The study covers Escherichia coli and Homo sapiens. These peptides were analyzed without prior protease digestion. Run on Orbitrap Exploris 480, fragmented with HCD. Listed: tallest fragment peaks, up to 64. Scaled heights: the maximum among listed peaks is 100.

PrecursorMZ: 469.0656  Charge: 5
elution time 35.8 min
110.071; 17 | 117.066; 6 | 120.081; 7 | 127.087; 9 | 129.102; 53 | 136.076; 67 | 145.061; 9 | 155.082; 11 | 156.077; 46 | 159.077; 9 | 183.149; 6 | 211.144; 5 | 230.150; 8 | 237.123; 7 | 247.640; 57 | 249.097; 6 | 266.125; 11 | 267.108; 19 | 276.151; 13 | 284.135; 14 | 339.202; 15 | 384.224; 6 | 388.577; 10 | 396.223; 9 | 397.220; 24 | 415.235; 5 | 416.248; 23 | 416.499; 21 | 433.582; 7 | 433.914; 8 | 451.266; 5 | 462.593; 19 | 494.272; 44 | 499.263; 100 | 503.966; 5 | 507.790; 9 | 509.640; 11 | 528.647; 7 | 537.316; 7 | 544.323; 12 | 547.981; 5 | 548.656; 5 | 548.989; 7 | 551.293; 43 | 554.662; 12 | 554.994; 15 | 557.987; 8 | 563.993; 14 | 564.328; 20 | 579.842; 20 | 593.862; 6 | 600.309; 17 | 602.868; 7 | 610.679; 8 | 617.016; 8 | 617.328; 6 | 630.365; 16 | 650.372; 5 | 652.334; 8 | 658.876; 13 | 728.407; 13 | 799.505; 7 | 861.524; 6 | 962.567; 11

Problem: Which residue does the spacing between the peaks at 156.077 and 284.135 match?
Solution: Gap 128.058: glutamine (Q), residue mass 128.059.

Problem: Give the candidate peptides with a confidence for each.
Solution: RQVDTKTGKLKIGTYTGPLQH, probability 99%

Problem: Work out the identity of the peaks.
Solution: {"Imm-H": 110.071, "internal-GP-CO": 127.087, "Imm-Y": 136.076, "internal-GP": 155.082, "y1": 156.077, "internal-TG": 159.077, "internal-PL-CO": 183.149, "internal-PL": 211.144, "internal-TK": 230.150, "y4++": 247.640, "y2-H2O": 266.125, "y2-NH3": 267.108, "y5++": 276.151, "y2": 284.135, "internal-PLQ": 339.202, "internal-GPLQ": 396.223, "y3": 397.220, "y4": 494.272, "b4": 499.263, "b9++": 507.790, "b14+++": 509.640, "y5": 551.293, "b15+++": 563.993, "b10++": 564.328, "b5": 600.309, "b6": 728.407}

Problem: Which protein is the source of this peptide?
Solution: Cytosolic purine 5'-nucleotidase (NT5C2, P49902, Homo sapiens), residues 303 to 323.